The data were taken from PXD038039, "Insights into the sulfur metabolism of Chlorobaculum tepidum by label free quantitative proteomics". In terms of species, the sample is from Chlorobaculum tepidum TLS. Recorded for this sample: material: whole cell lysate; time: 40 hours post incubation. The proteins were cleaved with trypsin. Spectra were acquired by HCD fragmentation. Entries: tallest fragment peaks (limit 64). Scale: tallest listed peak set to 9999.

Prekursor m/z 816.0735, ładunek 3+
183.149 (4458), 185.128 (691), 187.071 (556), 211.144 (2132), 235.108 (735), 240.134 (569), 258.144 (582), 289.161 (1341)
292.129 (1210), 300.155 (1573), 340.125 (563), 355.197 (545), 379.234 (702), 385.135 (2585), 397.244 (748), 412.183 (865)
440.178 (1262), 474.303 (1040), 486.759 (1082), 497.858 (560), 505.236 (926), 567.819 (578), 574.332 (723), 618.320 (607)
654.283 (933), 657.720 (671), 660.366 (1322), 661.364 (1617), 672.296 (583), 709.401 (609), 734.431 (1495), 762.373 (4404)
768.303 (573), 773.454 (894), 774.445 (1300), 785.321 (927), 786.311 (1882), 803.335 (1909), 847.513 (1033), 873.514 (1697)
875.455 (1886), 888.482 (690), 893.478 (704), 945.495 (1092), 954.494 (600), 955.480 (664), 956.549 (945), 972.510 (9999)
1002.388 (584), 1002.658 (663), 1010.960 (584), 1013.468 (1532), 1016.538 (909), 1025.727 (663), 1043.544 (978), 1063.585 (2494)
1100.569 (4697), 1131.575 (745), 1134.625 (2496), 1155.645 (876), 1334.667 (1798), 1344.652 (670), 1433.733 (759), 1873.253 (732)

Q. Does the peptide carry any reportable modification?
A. No, none.

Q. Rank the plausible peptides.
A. {"QNDVSQMPIVSFGAPIGSISENR": "very high, 99%"}

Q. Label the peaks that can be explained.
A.
* 972.51 = y9
* 1100.57 = y11
* 183.15 = PI-CO internal
* 762.37 = y7
* 211.14 = PI internal
* 803.34 = b7
* 875.46 = y8
* 786.31 = b7-NH3
* 1334.67 = y13
* 1013.47 = b9
* 289.16 = y2
* 440.18 = b4-NH3
* 292.13 = SFG internal
* 486.76 = y9++
* 1043.54 = y10
* 654.28 = b6-H2O
* 785.32 = b7-H2O
* 505.24 = y4
* 1433.73 = y14
* 397.24 = PIVS internal
* 235.11 = SF internal
* 955.48 = y9-NH3
* 618.32 = y5
* 954.49 = y9-H2O
* 672.30 = b6
* 258.14 = IGS internal
* 240.13 = IGS-H2O internal
* 340.13 = b3-H2O
* 355.20 = PIGS internal

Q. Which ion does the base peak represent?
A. m/z 972.510 represents y9, namely the last 9 residues (PIGSISENR), charge 1+.

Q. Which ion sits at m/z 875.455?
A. m/z 875.455 is assigned as y8, that is, the last 8 residues (IGSISENR), charge 1+.